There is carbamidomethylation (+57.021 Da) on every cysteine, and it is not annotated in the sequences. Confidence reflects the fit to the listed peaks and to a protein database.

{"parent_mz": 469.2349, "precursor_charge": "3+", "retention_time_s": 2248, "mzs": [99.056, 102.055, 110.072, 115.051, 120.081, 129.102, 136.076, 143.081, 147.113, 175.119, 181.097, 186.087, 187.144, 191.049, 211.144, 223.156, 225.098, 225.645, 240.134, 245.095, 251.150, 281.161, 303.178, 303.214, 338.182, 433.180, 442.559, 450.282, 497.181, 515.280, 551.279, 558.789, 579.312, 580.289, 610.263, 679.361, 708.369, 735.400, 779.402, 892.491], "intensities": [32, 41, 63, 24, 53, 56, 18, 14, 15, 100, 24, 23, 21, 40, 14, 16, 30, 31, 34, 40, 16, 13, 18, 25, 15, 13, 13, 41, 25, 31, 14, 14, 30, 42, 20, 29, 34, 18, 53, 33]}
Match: [Carbamyl]-M[Oxidation]VSHLAEEFKR - high
PTMs: carbamylation on the N-terminus and oxidation on M1; Theoretical neutral mass: 1404.6820 Da; Measured neutral mass: 1404.683 Da
Peak identities: imm. E at 102.055; imm. H at 110.072; imm. F at 120.081; y1 at 175.119; b1 at 191.049; HL-CO internal at 223.156; SH internal at 225.098; y3^2+ at 225.645; HL internal at 251.150; y4-H2O^2+ at 281.161; y2 at 303.214; SHL internal at 338.182; y3 at 450.282; y8^2+ at 515.280; y9^2+ at 558.789; y5 at 708.369; y6 at 779.402; y7 at 892.491

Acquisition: Source organism: Homo sapiens. The sample: material: lung tissue; clinical group: lung squamous cell carcinoma tumor; method: label-free LC-MS/MS, Q Exactive, basic reversed-phase fractionation; fraction: bRPLC fraction 09. enzyme=trypsin. The fragments were produced by HCD.